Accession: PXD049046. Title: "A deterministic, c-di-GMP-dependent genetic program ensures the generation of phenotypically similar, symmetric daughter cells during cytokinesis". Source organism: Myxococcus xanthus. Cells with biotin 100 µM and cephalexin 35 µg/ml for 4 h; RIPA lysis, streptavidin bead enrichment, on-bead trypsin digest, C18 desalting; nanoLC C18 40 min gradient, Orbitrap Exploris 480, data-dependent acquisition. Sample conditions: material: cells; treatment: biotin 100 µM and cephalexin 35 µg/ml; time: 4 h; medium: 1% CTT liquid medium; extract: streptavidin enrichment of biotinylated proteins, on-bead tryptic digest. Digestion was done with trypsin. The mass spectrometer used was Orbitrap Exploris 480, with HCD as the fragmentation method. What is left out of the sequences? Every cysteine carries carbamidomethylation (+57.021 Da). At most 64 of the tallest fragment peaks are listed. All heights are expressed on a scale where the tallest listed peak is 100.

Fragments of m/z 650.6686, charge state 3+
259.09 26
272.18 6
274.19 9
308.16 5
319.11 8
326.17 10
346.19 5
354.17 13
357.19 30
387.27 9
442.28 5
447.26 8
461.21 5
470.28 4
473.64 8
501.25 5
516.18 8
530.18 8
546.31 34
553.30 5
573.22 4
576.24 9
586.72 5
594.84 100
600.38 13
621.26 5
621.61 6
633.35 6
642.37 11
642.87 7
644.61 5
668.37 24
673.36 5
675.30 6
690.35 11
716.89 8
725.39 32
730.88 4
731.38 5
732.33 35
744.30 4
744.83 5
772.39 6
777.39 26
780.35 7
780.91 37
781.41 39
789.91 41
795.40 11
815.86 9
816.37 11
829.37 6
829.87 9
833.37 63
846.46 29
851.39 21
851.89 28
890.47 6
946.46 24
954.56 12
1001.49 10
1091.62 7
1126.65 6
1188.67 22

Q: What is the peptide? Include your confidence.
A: EEIENFPHK(+226.08)NVIVR (good, 90%)

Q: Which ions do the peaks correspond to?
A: {"259.09": "b2", "274.19": "y2", "354.17": "b3-H2O", "387.27": "y3", "546.31": "y7++", "594.84": "y8++", "600.38": "y5", "668.37": "y9++", "716.89": "y10-NH3++", "725.39": "y10++", "780.91": "y11-H2O++", "781.41": "y11-NH3++", "789.91": "y11++", "846.46": "y12++", "954.56": "y6", "1091.62": "y7", "1188.67": "y8"}

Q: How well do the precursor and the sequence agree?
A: Computed m/z 650.6682, giving +0.5 ppm error.

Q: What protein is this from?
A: Protein phosphatase 1 (pph1, Q9KIU5), residues 162 to 175; it is shared, with other genes numbering 2.